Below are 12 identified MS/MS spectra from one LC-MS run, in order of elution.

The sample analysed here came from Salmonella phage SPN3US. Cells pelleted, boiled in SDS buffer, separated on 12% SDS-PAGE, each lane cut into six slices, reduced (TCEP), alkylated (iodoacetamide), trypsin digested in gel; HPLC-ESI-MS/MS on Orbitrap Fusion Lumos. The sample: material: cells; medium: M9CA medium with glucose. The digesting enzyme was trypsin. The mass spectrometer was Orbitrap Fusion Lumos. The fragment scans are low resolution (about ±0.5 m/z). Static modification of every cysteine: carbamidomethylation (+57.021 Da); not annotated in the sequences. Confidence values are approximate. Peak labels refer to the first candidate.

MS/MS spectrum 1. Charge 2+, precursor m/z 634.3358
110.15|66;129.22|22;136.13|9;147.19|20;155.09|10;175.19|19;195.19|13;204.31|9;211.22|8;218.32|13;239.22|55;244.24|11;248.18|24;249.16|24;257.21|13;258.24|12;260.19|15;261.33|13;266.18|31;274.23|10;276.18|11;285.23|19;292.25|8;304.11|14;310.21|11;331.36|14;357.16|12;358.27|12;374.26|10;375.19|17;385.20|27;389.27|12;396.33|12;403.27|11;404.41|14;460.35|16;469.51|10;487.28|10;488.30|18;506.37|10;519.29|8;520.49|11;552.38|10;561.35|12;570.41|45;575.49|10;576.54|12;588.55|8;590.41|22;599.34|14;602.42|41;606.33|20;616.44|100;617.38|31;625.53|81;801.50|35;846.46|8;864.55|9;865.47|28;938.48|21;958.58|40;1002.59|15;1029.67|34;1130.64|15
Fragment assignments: y(1)-H2O+ = 129.22 | y(1)+ = 147.19 | a(2)+ = 211.22 | b(2)+ = 239.22 | y(2)+ = 276.18 | b(3)-H2O+ = 292.25 | b(3)+ = 310.21 | y(6)++ = 331.36 | b(4)-H2O+ = 389.27 | y(3)+ = 404.41 | y(4)+ = 519.29 | b(5)+ = 520.49 | y(5)+ = 590.41 | precursor-H2O++ = 625.53 | b(9)-H2O+ = 846.46 | b(9)+ = 864.55 | y(9)+ = 958.58 | y(10)+ = 1029.67 | y(11)+ = 1130.64
ID: HTAPLSAADKEK [0.99]
Monoisotopic mass: 1266.6568 Da
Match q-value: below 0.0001
Neutral mass: 1266.657 Da
Stretches of unproven order: P4-L5

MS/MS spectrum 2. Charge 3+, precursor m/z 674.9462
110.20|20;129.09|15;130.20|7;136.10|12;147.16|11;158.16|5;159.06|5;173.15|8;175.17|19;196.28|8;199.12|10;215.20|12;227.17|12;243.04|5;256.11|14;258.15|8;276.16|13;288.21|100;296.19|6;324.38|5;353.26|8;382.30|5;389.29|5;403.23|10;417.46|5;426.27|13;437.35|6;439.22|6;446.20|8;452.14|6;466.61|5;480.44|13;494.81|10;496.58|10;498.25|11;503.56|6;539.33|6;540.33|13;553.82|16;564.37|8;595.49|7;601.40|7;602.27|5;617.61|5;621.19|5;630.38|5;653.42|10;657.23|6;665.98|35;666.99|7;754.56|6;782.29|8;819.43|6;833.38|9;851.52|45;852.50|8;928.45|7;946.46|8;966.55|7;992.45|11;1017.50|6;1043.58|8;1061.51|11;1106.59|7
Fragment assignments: imm(H) = 110.20 | y(1)-H2O+ = 129.09 | imm(Y) = 136.10 | y(1)+ = 147.16 | y(2)-H2O+ = 258.15 | y(2)+ = 276.16 | y(3)+ = 439.22 | b(10)-H2O++ = 494.81 | b(11)++ = 539.33 | b(8)+ = 782.29 | y(6)+ = 833.38 | y(7)-H2O+ = 928.45 | y(7)+ = 946.46 | y(8)+ = 1017.50
ID: ADGHGNDDHSALACYYEK [0.99]
Monoisotopic mass: 2021.8174 Da
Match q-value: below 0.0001
Neutral mass: 2021.817 Da
Stretches of unproven order: A1-D8, H9-S10, A13-Y15

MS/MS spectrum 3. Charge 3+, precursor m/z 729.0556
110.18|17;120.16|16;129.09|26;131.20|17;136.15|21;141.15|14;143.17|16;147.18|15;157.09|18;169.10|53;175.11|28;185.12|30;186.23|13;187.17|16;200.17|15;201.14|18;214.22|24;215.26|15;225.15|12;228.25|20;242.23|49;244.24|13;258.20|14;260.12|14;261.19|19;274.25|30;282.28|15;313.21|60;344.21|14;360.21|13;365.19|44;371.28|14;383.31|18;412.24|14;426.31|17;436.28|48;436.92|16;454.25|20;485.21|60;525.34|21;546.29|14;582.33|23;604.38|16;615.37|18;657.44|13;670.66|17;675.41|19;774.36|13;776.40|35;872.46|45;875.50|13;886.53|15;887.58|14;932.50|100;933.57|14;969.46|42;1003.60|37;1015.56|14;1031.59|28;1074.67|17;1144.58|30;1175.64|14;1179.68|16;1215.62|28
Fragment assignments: imm(H) = 110.18 | a(2)+ or y(1)-H2O+ = 157.09 | y(1)+ = 175.11 | b(2)+ = 185.12 | y(2)-H2O+ = 258.20 | y(7)++ = 436.92 | y(8)++ = 485.21 | b(12)++ = 657.44 | y(7)+ = 872.46 | y(8)+ = 969.46 | y(10)+ = 1179.68
ID: IAEQNVIHTPLPPGQQWTR [0.90]
Monoisotopic mass: 2184.1440 Da
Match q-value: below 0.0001
Neutral mass: 2184.145 Da
Stretches of unproven order: I1-A2, E3-T9, P10-L11, P13-T18

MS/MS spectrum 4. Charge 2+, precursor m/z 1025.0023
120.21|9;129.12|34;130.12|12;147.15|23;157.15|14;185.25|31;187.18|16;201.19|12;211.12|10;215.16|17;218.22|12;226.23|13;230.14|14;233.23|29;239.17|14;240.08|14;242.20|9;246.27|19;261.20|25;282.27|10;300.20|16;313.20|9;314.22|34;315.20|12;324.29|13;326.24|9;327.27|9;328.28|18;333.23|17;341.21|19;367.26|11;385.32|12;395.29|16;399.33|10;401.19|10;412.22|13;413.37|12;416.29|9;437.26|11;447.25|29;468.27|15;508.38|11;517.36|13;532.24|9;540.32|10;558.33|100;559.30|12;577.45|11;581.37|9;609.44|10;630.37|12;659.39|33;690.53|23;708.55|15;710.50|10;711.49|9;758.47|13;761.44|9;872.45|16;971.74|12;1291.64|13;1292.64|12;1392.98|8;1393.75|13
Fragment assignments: y(1)-H2O+ = 129.12 | y(1)+ = 147.15 | y(2)-NH3+ = 201.19 | y(2)+ = 218.22 | a(2)+ = 233.23 | b(2)+ = 261.20 | b(3)-H2O+ = 314.22 | y(3)+ = 333.23 | b(4)+ = 447.25 | y(5)-H2O+ = 540.32 | y(5)+ = 558.33 | y(5)+ 13C = 559.30 | y(6)+ = 659.39 | y(7)+ = 758.47 | y(8)+ = 872.45 | b(11)+ = 1291.64 | b(11)+ 13C = 1292.64
ID: FLADIQNM[+15.9949]EVNVTPQDAK [0.99]
Monoisotopic mass: 2047.9885 Da
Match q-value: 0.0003
Neutral mass: 2047.990 Da
Stretches of unproven order: F1-L2, A3-D4, I5-V10, P14-Q15

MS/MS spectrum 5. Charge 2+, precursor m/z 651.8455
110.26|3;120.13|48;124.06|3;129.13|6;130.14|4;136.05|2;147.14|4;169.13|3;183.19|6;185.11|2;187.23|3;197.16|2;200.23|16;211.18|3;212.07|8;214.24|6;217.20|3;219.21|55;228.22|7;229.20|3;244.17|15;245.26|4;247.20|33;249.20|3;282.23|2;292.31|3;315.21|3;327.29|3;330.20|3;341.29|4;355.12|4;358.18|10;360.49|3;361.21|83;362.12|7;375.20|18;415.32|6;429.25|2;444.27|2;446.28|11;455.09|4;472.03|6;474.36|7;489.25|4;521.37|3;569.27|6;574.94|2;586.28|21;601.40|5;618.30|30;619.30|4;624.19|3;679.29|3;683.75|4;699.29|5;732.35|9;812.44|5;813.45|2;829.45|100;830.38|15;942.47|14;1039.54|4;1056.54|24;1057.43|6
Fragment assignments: y(1)-H2O+ = 129.13 | imm(Y) = 136.05 | y(1)+ = 147.14 | a(2)+ = 219.21 | y(2)+ = 244.17 | b(2)+ = 247.20 | y(3)+ = 358.18 | b(3)+ = 361.21 | b(3)+ 13C = 362.12 | y(7)++ = 415.32 | a(4)+ = 446.28 | b(4)+ = 474.36 | y(4)+ = 521.37 | y(5)+ = 618.30 | y(5)+ 13C = 619.30 | y(6)+ = 732.35 | y(7)-NH3+ = 812.44 | y(7)-NH3+ 13C = 813.45 | y(7)+ = 829.45 | y(7)+ 13C = 830.38 | y(8)+ = 942.47 | y(9)-NH3+ = 1039.54 | y(9)+ = 1056.54 | y(9)+ 13C = 1057.43
ID: FVNLPNPYNPK [0.99]
Monoisotopic mass: 1301.6768 Da
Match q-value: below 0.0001
Species: Salmonella phage
Neutral mass: 1301.676 Da
Stretches of unproven order: F1-V2

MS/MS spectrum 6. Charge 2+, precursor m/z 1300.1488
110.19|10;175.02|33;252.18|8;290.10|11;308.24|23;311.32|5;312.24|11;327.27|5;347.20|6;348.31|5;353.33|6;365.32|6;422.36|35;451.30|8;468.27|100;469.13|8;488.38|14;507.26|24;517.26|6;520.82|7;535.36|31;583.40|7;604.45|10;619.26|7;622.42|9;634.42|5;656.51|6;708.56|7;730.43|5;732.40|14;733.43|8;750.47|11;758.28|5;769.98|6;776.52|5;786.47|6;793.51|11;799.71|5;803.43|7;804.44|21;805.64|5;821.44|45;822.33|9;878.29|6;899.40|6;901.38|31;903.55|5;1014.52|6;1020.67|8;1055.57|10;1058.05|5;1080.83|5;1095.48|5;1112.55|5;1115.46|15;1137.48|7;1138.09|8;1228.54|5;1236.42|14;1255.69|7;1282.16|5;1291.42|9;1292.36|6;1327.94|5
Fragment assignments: imm(H) = 110.19 | y(1)+ = 175.02 | b(3)-H2O+ = 290.10 | b(3)+ = 308.24 | y(2)+ = 312.24 | b(4)+ = 422.36 | y(4)-NH3+ = 451.30 | y(4)+ = 468.27 | y(4)+ 13C = 469.13 | a(5)+ = 507.26 | b(5)-H2O+ = 517.26 | b(5)+ = 535.36 | y(5)+ = 583.40 | b(6)-H2O+ = 604.45 | b(6)+ = 622.42 | y(6)+ = 730.43 | b(7)-H2O+ = 732.40 | b(7)+ = 750.47 | a(8)+ = 793.51 | b(8)-H2O+ = 803.43 | b(8)-NH3+ = 804.44 | b(8)+ = 821.44 | b(8)+ 13C = 822.33 | y(8)+ = 901.38 | y(9)+ = 1014.52 | b(10)+ = 1055.57 | b(11)-NH3+ = 1095.48 | b(11)+ = 1112.55 | y(10)+ = 1115.46 | b(12)-NH3+ = 1255.69 | precursor-H2O++ = 1291.42
ID: GIHNLSQAPHGCVLTIGNFDGVHR [0.99]
Monoisotopic mass: 2598.2874 Da
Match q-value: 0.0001
Neutral mass: 2598.283 Da
Stretches of unproven order: G1-H3, P9-H10, C12-L14, G17-N18, G21-V22

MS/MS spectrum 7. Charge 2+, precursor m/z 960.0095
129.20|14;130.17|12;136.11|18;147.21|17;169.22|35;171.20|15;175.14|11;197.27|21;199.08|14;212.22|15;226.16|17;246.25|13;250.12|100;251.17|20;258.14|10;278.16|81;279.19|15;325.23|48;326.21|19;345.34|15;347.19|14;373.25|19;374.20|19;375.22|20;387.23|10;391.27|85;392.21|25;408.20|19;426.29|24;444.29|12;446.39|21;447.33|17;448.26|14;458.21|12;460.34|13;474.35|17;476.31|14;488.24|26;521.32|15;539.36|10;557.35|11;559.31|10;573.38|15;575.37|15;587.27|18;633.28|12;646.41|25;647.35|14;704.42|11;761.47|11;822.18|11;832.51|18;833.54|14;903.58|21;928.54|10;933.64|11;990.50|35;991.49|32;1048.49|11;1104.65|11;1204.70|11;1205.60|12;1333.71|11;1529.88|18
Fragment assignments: y(1)-H2O+ = 129.20 | imm(Y) = 136.11 | y(1)+ = 147.21 | y(2)+ = 246.25 | a(2)+ = 250.12 | b(2)+ = 278.16 | y(3)+ = 345.34 | b(3)-H2O+ = 373.25 | b(3)-NH3+ = 374.20 | b(3)+ = 391.27 | b(3)+ 13C = 392.21 | y(4)+ = 446.39 | a(4)+ = 460.34 | b(4)+ = 488.24 | y(5)-H2O+ = 557.35 | a(5)+ = 559.31 | y(5)+ = 575.37 | b(5)+ = 587.27 | y(6)+ = 646.41 | y(7)+ = 761.47 | y(8)+ = 832.51 | y(9)+ = 903.58 | y(10)+ = 990.50 | y(12)+ = 1204.70
ID: NYLPVQTISAADAETVVK [0.99]
Monoisotopic mass: 1918.0048 Da
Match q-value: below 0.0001
Species: Salmonella phage
Neutral mass: 1918.004 Da
Stretches of unproven order: N1-Y2, T7-I8

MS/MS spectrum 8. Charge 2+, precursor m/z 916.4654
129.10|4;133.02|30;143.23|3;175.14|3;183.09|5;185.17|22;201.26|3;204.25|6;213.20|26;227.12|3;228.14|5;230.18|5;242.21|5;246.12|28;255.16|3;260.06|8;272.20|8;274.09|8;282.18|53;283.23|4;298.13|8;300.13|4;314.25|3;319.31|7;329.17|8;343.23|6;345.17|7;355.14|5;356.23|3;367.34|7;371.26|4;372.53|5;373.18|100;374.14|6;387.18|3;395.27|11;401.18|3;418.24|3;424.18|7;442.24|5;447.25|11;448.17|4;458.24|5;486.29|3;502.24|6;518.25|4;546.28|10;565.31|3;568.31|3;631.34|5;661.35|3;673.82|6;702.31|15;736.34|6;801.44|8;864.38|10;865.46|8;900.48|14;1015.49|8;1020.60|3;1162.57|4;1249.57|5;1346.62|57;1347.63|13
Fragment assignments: y(1)+ = 175.14 | a(2)+ = 185.17 | b(2)+ = 213.20 | y(2)-NH3+ = 255.16 | y(2)+ = 272.20 | a(3)+ = 345.17 | y(3)+ or b(3)+ = 373.18 | a(4)+ = 458.24 | b(4)+ = 486.29 | y(4)+ = 502.24 | b(5)-H2O+ = 565.31 | y(5)+ = 631.34 | y(12)++ = 673.82 | y(6)+ = 702.31 | y(7)+ = 801.44 | y(8)+ = 900.48 | y(9)+ = 1015.49 | y(10)+ = 1162.57 | y(11)+ = 1249.57 | y(12)+ = 1346.62 | y(12)+ 13C = 1347.63
ID: IVCIPSFDVVAEETPR [0.95]
Monoisotopic mass: 1830.9186 Da
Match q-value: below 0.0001
Species: Salmonella phage
Neutral mass: 1830.916 Da
Stretches of unproven order: I1-V2, C3-I4, E13-T14

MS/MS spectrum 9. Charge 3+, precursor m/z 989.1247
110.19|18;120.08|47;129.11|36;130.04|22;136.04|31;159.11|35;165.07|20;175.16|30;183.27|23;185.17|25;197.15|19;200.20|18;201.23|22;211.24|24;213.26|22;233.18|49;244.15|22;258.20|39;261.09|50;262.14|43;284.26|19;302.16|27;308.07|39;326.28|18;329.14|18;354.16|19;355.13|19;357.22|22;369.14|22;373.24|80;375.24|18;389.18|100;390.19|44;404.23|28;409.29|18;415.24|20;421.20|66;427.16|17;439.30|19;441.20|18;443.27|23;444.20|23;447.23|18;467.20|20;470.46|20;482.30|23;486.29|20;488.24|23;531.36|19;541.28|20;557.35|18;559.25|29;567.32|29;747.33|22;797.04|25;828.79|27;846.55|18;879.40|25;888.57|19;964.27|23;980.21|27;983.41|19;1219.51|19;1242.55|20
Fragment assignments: imm(H) = 110.19 | imm(F) = 120.08 | imm(W) = 159.11 | y(1)+ = 175.16 | y(2)-H2O+ = 258.20 | b(3)+ = 302.16 | y(3)+ = 373.24 | y(4)+ = 488.24 | b(5)-H2O+ = 541.28 | b(5)+ = 559.25 | y(6)+ = 747.33 | y(15)++ = 828.79 | y(7)+ = 846.55 | y(16)++ = 879.40 | y(11)+ = 1242.55
ID: DGEAWLFGANFTPM[+15.9949]AVASTHVVCDPTR [0.90]
Monoisotopic mass: 2964.3535 Da
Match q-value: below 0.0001
Neutral mass: 2964.352 Da
Stretches of unproven order: D1-E3, A4-W5, L6-F11, P13-V16, A17-H20, V22-C23, P25-T26

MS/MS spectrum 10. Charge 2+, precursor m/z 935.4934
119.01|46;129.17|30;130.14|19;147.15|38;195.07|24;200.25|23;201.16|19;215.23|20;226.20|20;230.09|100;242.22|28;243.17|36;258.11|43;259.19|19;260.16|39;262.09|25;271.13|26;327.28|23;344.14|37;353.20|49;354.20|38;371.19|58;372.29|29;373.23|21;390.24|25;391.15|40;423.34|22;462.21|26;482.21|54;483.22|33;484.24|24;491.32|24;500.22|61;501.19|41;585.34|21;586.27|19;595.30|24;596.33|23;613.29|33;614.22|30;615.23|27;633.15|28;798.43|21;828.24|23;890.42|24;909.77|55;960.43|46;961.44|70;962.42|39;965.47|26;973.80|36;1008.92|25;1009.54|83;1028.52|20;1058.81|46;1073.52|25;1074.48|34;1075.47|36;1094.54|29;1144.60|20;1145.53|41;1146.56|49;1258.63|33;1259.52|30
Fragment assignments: y(1)-H2O+ = 129.17 | y(1)+ = 147.15 | a(2)+ = 215.23 | b(2)+ = 243.17 | b(3)-H2O+ = 353.20 | b(3)+ = 371.19 | y(3)+ = 390.24 | b(4)-H2O+ = 482.21 | b(4)+ = 500.22 | a(5)+ = 585.34 | b(5)-H2O+ = 595.30 | b(5)+ = 613.29 | y(8)+ = 960.43 | y(9)+ = 1073.52 | y(10)+ = 1144.60
ID: ELQEIIAIAEQELNEK [0.99]
Monoisotopic mass: 1868.9731 Da
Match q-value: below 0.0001
Neutral mass: 1868.972 Da
Stretches of unproven order: E1-L2, A9-L13, N14-E15

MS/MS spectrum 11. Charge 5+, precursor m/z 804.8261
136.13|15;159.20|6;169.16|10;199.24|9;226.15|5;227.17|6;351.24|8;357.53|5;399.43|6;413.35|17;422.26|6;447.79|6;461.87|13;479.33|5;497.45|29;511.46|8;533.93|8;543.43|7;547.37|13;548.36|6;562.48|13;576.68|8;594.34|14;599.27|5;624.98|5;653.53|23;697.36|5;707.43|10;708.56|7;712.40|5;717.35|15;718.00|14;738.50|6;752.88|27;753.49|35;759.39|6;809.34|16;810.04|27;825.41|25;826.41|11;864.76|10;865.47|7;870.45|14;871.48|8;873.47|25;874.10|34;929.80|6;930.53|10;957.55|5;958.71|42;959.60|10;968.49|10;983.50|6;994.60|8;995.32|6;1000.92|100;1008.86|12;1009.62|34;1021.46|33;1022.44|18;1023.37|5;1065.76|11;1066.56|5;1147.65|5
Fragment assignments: imm(Y) = 136.13 | a(2)+ = 199.24 | b(2)+ = 227.17 | b(4)+ or b(7)++ = 413.35 | b(8)++ = 461.87 | b(9)++ = 511.46 | y(10)++ = 543.43 | y(5)+ = 547.37 | y(5)+ 13C = 548.36 | y(11)++ = 624.98 | y(12)++ = 653.53 | b(6)+ = 697.36 | y(13)++ = 717.35 | y(14)++ = 752.88 | y(7)+ = 759.39 | b(7)+ = 825.41 | b(7)+ 13C = 826.41 | b(17)++ = 864.76 | y(16)++ = 873.47 | y(18)++ = 958.71 | y(28)+++ = 968.49 | y(29)+++ = 1000.92 | b(9)+ = 1021.46 | b(9)+ 13C = 1022.44 | y(20)++ = 1065.76
ID: ILDAHM[+15.9949]QPVPPGVAGDLYLTGIQLAQGYLGRPDLTASR [0.99]
Monoisotopic mass: 4019.0939 Da
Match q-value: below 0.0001
Neutral mass: 4019.094 Da
Stretches of unproven order: D3-M6, P11-L17, L19-T20, G21-I22, Q23-L24, L29-R31, P32-D33, L34-R38

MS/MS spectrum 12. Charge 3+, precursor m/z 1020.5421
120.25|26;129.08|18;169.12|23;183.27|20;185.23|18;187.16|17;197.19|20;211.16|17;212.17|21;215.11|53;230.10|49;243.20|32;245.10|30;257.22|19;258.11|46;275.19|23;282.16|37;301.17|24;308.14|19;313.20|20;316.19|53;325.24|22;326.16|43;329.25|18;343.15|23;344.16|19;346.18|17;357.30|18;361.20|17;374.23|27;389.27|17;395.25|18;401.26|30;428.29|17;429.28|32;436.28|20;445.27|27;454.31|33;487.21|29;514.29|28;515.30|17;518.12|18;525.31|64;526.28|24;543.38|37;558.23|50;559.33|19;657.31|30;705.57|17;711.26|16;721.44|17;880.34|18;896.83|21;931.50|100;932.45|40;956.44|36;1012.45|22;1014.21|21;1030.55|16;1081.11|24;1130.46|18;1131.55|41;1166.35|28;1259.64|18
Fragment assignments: y(1)-H2O+ = 129.08 | a(2)+ = 215.11 | b(2)+ = 243.20 | y(2)-H2O+ = 257.22 | y(2)-NH3+ = 258.11 | y(2)+ = 275.19 | a(3)+ = 316.19 | b(3)-H2O+ = 326.16 | y(6)++ = 361.20 | y(3)+ = 374.23 | y(4)-NH3+ = 428.29 | y(4)+ = 445.27 | b(4)-H2O+ = 454.31 | b(5)-H2O+ = 525.31 | b(5)+ = 543.38 | b(6)-H2O+ = 711.26 | y(6)+ = 721.44 | y(16)++ = 880.34 | y(8)+ = 931.50 | y(8)+ 13C = 932.45 | y(9)+ = 1030.55 | y(20)++ = 1081.11 | y(10)+ = 1131.55 | y(22)++ = 1166.35 | y(23)++ = 1259.64
ID: ELTQAWAVAM[+15.9949]ALGVEDKVTVPLFEAVQK [0.99]
Monoisotopic mass: 3058.6049 Da
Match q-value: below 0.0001
Neutral mass: 3058.604 Da
Stretches of unproven order: E1-L2, T3-A5, A7-V8, A9-L12, G13-V18, P21-L22, F23-E24, Q27-K28